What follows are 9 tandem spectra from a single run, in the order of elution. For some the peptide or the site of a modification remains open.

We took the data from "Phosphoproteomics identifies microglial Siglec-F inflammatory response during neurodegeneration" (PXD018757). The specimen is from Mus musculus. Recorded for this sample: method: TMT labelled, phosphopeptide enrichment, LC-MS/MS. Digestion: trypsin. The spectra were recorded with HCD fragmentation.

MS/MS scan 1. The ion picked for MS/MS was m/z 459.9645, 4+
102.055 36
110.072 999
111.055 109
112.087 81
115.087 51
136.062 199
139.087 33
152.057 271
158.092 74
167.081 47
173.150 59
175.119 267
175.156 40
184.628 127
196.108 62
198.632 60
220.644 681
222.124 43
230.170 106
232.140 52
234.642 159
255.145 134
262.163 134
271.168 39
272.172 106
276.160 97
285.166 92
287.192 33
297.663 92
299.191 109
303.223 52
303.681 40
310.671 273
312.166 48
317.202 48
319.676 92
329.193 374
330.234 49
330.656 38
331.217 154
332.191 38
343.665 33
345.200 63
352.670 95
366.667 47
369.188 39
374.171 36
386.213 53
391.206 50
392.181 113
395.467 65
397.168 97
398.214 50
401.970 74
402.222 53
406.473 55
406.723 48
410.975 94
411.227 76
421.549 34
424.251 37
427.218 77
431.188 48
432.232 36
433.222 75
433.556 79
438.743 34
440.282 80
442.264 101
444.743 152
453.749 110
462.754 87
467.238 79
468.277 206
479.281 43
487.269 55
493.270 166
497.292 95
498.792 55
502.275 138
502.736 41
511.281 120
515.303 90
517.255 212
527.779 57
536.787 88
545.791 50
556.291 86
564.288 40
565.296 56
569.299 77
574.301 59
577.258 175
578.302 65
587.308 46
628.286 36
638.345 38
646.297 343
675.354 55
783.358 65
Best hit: [+229.1629]-THT[+79.9663]SPPRAPSS[+79.9663]PGR (prob. 55%); alternatively [+229.1629]-THTS[+79.9663]PPRAPSS[+79.9663]PGR (prob. 35%); alternatively [+229.1629]-THT[+79.9663]SPPRAPS[+79.9663]SPGR (prob. 5%)
Labelled peaks for the first candidate: 110.072 is imm. H, 112.087 is imm. R-NH3, 158.092 is y1-NH3, 175.119 is y1, 230.170 is cleaved tag, 232.140 is y2, 234.642 is b2(2+), 276.160 is b3-H3PO4(2+), 303.223 is a1, 312.166 is y3-NH3, 319.676 is b4-H3PO4(2+), 329.193 is y3, 331.217 is b1, 398.214 is y4-H3PO4, 440.282 is a2, 453.749 is y9-H3PO4(2+), 468.277 is b2, 502.275 is y10-H3PO4(2+), 502.736 is y9(2+), 545.791 is y11-H3PO4(2+), 638.345 is b4-H3PO4

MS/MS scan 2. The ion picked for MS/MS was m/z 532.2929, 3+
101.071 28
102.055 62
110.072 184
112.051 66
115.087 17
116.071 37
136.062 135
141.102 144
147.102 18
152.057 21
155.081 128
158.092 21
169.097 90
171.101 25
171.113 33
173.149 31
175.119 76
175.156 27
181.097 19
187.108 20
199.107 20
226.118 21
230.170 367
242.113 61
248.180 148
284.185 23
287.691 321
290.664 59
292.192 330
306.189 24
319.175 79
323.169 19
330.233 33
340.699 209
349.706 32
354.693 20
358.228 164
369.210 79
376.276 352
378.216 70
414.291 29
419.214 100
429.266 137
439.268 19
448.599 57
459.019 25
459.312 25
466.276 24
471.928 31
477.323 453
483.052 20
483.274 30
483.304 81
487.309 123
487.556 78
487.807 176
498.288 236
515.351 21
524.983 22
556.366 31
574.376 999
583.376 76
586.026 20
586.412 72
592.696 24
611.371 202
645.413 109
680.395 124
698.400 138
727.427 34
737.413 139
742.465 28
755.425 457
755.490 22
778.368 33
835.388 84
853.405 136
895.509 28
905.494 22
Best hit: [+229.1629]-QAS[+79.9663]ISGPAPTK[+229.1629] (prob. 99%)
Labelled peaks: 101.071 is imm. Q, 141.102 is int(PA-CO), 155.081 is int(GP), 169.097 is int(PA), 171.113 is int(PT-CO), 181.097 is int(PT-H2O), 199.107 is int(PT), 226.118 is int(GPA), 230.170 is cleaved tag, 242.113 is int(SGP), 287.691 is y3(2+), 323.169 is int(GPAP), 330.233 is a1, 358.228 is b1, 376.276 is y1, 429.266 is b2, 459.312 is y2-H2O, 477.323 is y2, 498.288 is b3-H3PO4, 556.366 is y3-H2O, 574.376 is y3, 611.371 is b4-H3PO4, 645.413 is y4, 698.400 is b5-H3PO4, 742.465 is y5, 755.425 is b6-H3PO4, 778.368 is b5-H2O, 835.388 is b6-H2O, 853.405 is b6

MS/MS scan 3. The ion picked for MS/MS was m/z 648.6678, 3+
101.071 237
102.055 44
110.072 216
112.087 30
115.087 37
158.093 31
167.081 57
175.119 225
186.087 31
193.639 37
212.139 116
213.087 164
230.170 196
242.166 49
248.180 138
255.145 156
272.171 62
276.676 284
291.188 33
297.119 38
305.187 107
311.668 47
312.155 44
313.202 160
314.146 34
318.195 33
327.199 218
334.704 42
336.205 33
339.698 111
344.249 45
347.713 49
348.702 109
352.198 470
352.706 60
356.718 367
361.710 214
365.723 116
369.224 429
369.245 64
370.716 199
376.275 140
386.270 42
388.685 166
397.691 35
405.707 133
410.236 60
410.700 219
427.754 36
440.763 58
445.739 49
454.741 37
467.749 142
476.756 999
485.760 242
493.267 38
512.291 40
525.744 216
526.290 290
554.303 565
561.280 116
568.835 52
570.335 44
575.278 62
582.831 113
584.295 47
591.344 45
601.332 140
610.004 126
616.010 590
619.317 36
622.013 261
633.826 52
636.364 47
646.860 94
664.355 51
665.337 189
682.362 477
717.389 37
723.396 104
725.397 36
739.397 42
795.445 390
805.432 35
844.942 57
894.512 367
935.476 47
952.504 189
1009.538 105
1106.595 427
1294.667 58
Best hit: [+229.1629]-RPS[+79.9663]TSPDVLQGQPPR (prob. 95%)
Labelled peaks: 101.071 is imm. Q, 112.087 is imm. R-NH3, 158.093 is y1-NH3, 175.119 is y1, 186.087 is int(QG), 193.639 is b1(2+), 213.087 is int(PD), 230.170 is cleaved tag, 242.166 is b2(2+), 255.145 is y2-NH3, 272.171 is y2, 276.676 is b3-H3PO4(2+), 312.155 is int(PDV), 314.146 is int(QGQ), 327.199 is b4-H3PO4(2+), 352.198 is y3-NH3, 369.224 is y3, 370.716 is b5-H3PO4(2+), 386.270 is b1, 410.700 is b5-H2O(2+), 476.756 is b7-H3PO4(2+), 525.744 is b7(2+), 526.290 is b8-H3PO4(2+), 554.303 is y5, 575.278 is b8(2+), 582.831 is b9-H3PO4(2+), 616.010 is precursor-H3PO4(3+), 646.860 is b10-H3PO4(2+), 665.337 is y6-NH3, 682.362 is y6, 739.397 is b12-H3PO4(2+), 795.445 is y7, 894.512 is y8, 952.504 is b7-H3PO4, 1009.538 is y9, 1106.595 is y10, 1294.667 is y12

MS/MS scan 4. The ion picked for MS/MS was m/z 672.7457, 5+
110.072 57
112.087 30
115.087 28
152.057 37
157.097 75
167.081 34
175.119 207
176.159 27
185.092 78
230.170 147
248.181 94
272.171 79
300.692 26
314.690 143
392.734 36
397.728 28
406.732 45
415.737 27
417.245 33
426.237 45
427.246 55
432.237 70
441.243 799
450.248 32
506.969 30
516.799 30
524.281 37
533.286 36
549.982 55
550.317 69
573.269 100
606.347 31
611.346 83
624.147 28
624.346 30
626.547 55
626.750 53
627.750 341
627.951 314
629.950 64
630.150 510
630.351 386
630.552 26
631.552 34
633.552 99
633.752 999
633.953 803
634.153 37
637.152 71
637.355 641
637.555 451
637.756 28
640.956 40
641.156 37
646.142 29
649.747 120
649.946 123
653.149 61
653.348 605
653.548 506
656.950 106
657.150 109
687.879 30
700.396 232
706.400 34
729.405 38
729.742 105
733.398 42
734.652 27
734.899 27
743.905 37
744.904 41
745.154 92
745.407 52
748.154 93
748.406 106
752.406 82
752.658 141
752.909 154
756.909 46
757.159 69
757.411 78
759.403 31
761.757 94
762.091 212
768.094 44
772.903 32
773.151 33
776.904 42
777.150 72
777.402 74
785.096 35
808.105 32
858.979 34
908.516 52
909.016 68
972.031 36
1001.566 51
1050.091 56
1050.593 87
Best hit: [+229.1629]-AGGGRPSS[+79.9663]PSPSVVS[+79.9663]EK[+229.1629]EK[+229.1629]EELER (prob. 80%); alternatively [+229.1629]-AGGGRPSSPS[+79.9663]PSVVS[+79.9663]EK[+229.1629]EK[+229.1629]EELER (prob. 10%); alternatively [+229.1629]-AGGGRPS[+79.9663]SPSPSVVS[+79.9663]EK[+229.1629]EK[+229.1629]EELER (prob. 10%)
Labelled peaks for the first candidate: 112.087 is imm. R-NH3, 175.119 is y1, 230.170 is cleaved tag, 314.690 is b5(2+), 397.728 is b7-H2O(2+), 406.732 is b7(2+), 417.245 is y3, 441.243 is b8-H3PO4(2+), 506.969 is y8(3+), 516.799 is y6(2+), 533.286 is b10-H3PO4(2+), 549.982 is y9(3+), 550.317 is y9(3+)+i, 573.269 is b10-H2O(2+), 611.346 is b5-NH3, 653.149 is precursor-H3PO4(5+), 858.979 is y10-H3PO4(2+), 908.516 is y11-H3PO4(2+), 909.016 is y11-H3PO4(2+)+i, 1001.566 is y13-H3PO4(2+), 1050.091 is y14-H3PO4(2+), 1050.593 is y14-H3PO4(2+)+i

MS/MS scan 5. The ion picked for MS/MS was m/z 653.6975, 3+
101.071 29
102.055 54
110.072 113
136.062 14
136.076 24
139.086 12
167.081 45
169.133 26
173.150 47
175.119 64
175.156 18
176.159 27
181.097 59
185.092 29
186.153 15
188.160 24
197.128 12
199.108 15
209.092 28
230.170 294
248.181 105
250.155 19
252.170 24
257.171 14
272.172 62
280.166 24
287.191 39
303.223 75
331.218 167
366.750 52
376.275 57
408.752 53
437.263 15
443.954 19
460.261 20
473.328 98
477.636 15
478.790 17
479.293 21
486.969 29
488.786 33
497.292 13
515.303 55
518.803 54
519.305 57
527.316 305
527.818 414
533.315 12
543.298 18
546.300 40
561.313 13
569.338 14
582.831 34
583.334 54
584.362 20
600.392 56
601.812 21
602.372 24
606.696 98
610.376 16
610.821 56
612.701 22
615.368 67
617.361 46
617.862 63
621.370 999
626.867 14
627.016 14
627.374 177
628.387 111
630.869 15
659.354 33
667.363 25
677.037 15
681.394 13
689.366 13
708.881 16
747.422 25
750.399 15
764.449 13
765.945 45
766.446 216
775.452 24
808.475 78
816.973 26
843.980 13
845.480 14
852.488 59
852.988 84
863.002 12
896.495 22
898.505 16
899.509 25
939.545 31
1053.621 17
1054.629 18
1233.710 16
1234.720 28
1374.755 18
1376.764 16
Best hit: [+229.1629]-TPSLPT[+79.9663]PPTREPK[+229.1629] (prob. 99%)
Labelled peaks: 102.055 is imm. E, 230.170 is cleaved tag, 303.223 is a1, 331.218 is b1, 376.275 is y1, 473.328 is y2, 478.790 is y6(2+), 497.292 is b3-H2O, 515.303 is b3, 518.803 is y7-NH3(2+), 519.305 is y7-NH3(2+)+i, 527.316 is y7(2+), 584.362 is y3-H2O, 600.392 is a4, 602.372 is y3, 610.376 is b4-H2O, 617.361 is y9-H3PO4(2+), 617.862 is y9-H3PO4(2+)+i, 628.387 is b4, 765.945 is y12-H3PO4(2+), 808.475 is b6-H3PO4, 939.545 is y6-NH3, 1053.621 is y7, 1054.629 is y7+i, 1233.710 is y9-H3PO4

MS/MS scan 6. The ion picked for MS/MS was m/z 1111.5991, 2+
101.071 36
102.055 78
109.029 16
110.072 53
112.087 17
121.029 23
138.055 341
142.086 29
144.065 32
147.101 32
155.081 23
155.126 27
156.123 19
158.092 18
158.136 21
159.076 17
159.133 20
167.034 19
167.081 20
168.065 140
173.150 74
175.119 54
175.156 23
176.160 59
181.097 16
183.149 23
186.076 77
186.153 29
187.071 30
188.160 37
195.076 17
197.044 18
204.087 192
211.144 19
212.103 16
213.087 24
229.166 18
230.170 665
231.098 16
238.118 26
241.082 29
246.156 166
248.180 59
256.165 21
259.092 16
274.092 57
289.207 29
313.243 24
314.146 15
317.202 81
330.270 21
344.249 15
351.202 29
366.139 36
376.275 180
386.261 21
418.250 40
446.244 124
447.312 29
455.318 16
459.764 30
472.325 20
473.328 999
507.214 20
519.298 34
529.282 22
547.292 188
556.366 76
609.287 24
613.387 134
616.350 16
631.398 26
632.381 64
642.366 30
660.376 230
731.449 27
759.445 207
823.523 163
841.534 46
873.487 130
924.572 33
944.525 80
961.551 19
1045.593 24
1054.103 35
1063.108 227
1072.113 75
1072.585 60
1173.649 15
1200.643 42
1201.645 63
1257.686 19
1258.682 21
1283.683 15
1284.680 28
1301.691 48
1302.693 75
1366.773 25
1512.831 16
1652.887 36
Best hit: [+229.1629]-SETLVNAQQTPLGT[+79.9663]PK[+229.1629] (prob. 95%)
Labelled peaks: 101.071 is imm. Q, 102.055 is imm. E, 183.149 is int(PL-CO), 211.144 is int(PL), 213.087 is int(ET-H2O), 230.170 is cleaved tag, 231.098 is int(ET), 289.207 is a1, 314.146 is int(NAQ), 317.202 is b1, 376.275 is y1, 418.250 is a2, 446.244 is b2, 455.318 is y2-H2O, 473.328 is y2, 519.298 is a3, 529.282 is b3-H2O, 547.292 is b3, 556.366 is y3-H3PO4, 613.387 is y4-H3PO4, 632.381 is a4, 642.366 is b4-H2O, 660.376 is b4, 731.449 is a5, 759.445 is b5, 823.523 is y6-H3PO4, 873.487 is b6, 924.572 is y7-H3PO4, 944.525 is b7, 1072.585 is b8, 1200.643 is b9, 1283.683 is b10-H2O, 1301.691 is b10, 1302.693 is b10+i

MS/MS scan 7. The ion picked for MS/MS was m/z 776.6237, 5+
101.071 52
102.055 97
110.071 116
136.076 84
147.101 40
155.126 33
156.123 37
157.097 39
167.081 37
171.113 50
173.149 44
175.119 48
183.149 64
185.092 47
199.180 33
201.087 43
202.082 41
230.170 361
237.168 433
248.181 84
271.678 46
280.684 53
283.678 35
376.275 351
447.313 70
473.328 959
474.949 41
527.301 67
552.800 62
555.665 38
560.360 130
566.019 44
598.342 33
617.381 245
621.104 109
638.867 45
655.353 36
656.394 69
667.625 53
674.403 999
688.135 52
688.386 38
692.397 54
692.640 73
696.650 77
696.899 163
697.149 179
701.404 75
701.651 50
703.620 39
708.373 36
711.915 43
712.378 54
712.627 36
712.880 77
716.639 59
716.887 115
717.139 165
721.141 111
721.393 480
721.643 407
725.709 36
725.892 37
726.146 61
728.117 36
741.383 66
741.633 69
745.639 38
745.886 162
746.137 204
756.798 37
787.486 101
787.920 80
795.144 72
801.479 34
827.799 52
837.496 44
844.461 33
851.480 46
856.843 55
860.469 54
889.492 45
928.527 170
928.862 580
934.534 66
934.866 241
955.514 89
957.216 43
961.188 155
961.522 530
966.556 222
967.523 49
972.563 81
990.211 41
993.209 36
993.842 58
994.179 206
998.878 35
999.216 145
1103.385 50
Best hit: [+229.1629]-QY[+79.9663]ILEK[+229.1629]ESALFSTELSVLHNFFSPSPK[+229.1629] (prob. 30%); alternatively [+229.1629]-QYILEK[+229.1629]ESALFSTELSVLHNFFS[+79.9663]PSPK[+229.1629] (prob. 15%); alternatively [+229.1629]-QYILEK[+229.1629]ES[+79.9663]ALFSTELSVLHNFFSPSPK[+229.1629] (prob. 5%); alternatively none of these (prob. 50%)
Labelled peaks for the first candidate: 101.071 is imm. Q, 102.055 is imm. E, 110.071 is imm. H, 136.076 is imm. Y, 230.170 is cleaved tag, 237.168 is y2(2+), 271.678 is y3-H2O(2+), 280.684 is y3(2+), 376.275 is y1, 473.328 is y2, 560.360 is y3, 712.880 is b7-H2O(2+), 851.480 is y13(2+)

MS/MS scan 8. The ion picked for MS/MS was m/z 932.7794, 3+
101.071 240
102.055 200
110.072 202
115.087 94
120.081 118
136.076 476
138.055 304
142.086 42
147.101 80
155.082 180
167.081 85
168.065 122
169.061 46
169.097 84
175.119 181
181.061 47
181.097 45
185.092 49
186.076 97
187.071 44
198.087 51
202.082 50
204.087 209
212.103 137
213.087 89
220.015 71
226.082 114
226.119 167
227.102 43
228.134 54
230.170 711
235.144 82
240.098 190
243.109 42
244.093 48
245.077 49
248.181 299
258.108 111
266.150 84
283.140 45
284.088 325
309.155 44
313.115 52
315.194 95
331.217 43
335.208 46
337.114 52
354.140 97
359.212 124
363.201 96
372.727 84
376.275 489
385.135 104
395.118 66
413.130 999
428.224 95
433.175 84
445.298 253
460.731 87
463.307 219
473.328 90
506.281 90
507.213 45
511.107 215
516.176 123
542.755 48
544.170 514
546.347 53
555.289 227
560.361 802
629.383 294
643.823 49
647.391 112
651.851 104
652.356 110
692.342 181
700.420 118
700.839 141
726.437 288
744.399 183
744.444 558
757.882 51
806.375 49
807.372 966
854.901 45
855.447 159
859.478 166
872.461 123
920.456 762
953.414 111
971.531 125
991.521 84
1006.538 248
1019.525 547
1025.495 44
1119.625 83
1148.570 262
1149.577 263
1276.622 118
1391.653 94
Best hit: [+229.1629]-EFGEDLVEQNSSYVQDS[+79.9663]PSK[+229.1629] (prob. 99%)
Labelled peaks: 101.071 is imm. Q, 102.055 is imm. E, 120.081 is imm. F, 136.076 is imm. Y, 230.170 is cleaved tag, 315.194 is y4-H3PO4(2+), 331.217 is a1, 359.212 is b1, 376.275 is y1, 445.298 is y2-H2O, 463.307 is y2, 506.281 is b2, 560.361 is y3, 629.383 is y4-H3PO4, 692.342 is b4, 807.372 is b5, 872.461 is y6-H3PO4, 920.456 is b6, 953.414 is y6-NH3, 971.531 is y7-H3PO4, 1019.525 is b7, 1148.570 is b8, 1149.577 is b8+i, 1276.622 is b9

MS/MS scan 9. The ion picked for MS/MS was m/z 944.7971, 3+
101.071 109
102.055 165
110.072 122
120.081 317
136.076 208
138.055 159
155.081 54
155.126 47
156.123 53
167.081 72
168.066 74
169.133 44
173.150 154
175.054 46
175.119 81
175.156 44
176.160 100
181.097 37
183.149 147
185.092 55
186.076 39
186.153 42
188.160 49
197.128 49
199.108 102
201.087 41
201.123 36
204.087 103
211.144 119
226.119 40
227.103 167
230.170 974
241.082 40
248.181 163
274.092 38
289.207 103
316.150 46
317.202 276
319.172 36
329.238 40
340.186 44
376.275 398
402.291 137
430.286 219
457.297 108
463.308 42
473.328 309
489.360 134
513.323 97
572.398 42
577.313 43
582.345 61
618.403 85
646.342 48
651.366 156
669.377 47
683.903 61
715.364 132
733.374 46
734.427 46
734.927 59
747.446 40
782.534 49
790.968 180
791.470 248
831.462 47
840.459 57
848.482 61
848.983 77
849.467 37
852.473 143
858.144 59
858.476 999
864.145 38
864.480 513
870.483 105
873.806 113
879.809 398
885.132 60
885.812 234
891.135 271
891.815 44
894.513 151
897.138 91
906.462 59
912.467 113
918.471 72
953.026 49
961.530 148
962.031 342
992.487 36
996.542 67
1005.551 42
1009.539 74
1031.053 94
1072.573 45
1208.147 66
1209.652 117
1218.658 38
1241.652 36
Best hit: [+229.1629]-SLM[+15.9949]S[+79.9663]S[+79.9663]PEDLTK[+229.1629]DFEELK[+229.1629] (prob. 99%)
Labelled peaks: 102.055 is imm. E, 120.081 is imm. F, 230.170 is cleaved tag, 289.207 is a1, 317.202 is b1, 376.275 is y1, 402.291 is a2, 430.286 is b2, 489.360 is y2, 513.323 is b3-CH4SO, 572.398 is int(LTK[+229.1629]), 618.403 is y3, 646.342 is b4-H3PO4, 683.903 is y7(2+), 734.427 is y8(2+), 734.927 is y8(2+)+i, 747.446 is y4, 790.968 is y9(2+), 791.470 is y9(2+)+i, 848.482 is y10(2+), 848.983 is y10(2+)+i, 894.513 is y5, 961.530 is y12(2+), 1009.539 is y6